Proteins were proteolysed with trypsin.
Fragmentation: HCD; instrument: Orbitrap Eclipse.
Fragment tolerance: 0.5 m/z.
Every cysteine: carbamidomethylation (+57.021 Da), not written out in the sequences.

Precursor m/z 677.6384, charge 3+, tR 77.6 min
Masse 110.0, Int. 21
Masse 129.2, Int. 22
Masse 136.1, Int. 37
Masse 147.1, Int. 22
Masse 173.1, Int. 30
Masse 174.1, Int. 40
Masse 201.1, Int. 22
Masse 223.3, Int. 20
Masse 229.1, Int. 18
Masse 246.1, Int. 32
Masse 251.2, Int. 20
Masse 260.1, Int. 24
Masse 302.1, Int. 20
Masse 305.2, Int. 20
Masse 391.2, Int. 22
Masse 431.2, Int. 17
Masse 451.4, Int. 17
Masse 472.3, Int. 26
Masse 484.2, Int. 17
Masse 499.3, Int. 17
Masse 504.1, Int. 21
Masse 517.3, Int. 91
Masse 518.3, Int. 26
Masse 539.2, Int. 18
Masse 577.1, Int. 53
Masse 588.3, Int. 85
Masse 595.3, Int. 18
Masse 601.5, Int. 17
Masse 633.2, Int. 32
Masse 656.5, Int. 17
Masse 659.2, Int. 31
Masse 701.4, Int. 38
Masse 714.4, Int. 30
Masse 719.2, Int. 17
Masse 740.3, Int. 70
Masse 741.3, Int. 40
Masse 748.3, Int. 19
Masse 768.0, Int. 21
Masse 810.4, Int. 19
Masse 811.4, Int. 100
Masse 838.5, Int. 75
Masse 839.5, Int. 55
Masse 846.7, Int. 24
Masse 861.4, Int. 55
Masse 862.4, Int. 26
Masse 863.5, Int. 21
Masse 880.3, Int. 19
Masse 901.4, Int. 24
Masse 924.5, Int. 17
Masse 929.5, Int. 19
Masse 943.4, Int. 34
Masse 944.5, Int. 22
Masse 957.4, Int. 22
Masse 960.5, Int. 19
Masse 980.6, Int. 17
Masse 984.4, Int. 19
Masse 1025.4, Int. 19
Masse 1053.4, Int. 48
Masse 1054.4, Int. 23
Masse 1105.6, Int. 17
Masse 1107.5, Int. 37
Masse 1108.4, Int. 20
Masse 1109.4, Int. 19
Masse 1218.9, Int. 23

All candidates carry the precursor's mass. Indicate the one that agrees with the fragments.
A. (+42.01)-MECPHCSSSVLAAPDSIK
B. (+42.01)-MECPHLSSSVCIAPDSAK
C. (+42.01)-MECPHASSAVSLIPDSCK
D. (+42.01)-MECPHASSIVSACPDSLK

B - (+42.01)-MECPHLSSSVCIAPDSAK. The counts of b and y ions that match are 8 for A, 14 for B, 6 for C and 7 for D.

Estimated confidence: 0.99
Assigned peaks: 110.0 -> immonium H, 129.2 -> y1-H2O, 147.1 -> y1, 174.1 -> b1, 305.2 -> y3, 431.2 -> y8++, 499.3 -> y5-H2O, 517.3 -> y5, 518.3 -> y5 iso1, 577.1 -> y16+++ or b10-H2O++, 588.3 -> y6, 701.4 -> y7, 810.4 -> b6, 861.4 -> y8, 862.4 -> y8 iso1, 929.5 -> y17++, 960.5 -> y9, 984.4 -> b8, 1053.4 -> b9-H2O, 1054.4 -> b9-H2O iso1